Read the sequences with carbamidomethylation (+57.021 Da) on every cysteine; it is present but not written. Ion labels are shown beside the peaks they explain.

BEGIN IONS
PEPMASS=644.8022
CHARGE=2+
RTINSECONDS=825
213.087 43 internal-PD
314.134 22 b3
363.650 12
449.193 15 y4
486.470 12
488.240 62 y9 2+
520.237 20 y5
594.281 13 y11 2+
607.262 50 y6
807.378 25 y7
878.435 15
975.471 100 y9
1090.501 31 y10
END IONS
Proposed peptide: TPDPAK[+72.0211]SAGGCR
Estimated confidence: 90%
Modified residues: lactylation on K6; Molecular formula: C51H85N17O20S; Monoisotopic mass: 1287.5877 Da; Precursor error: +1.6 ppm; Intensity explained: 91%; Backbone bonds with an ion: 7 of 11; Protein: UPF0690 protein C1orf52 (C1orf52, Q8N6N3); Taxon: Homo sapiens; Observed mass: 1287.590 Da; Residues the ladder does not order: P4-A5, G9-R12

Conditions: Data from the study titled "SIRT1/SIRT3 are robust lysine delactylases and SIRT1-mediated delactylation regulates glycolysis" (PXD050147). Derived from Homo sapiens. Conditions of this sample: strain: HepG2; material: cells; health: hepatoblastoma; genotype: wild type; extract: lysine lactylation peptide enrichment (pan anti-Kla). Digestion protease: trypsin. MS2 spectra: HCD, acquired on Q Exactive HF.